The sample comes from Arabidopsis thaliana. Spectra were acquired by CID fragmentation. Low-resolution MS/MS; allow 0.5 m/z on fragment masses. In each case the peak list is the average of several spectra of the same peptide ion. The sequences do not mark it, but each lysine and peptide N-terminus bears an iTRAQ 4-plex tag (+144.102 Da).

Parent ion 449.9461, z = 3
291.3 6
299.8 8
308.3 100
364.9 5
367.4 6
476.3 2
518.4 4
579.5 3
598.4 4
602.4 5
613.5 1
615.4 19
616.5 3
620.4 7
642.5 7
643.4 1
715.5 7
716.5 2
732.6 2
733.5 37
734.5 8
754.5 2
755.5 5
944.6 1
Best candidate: NFLTLPNIK, secure
PTMs: only the fixed ones; Formula: C58[13C]6H106N14[15N]2O15; Theoretical neutral mass: 1346.8166 Da; Explained intensity: 87%; Bond coverage: 5 of 8; Order taken from the database: N1-T4
Matched peaks: y1 at 291.3 | y4²⁺ at 308.3 | y5²⁺ at 364.9 | b5²⁺ at 367.4 | y3 at 518.4 | y4-NH3 at 598.4 | b4-H2O at 602.4 | y4 at 615.4 | y4 13C at 616.5 | b4 at 620.4 | b5-H2O at 715.5 | b5 at 733.5 | b5 13C at 734.5 | b7 at 944.6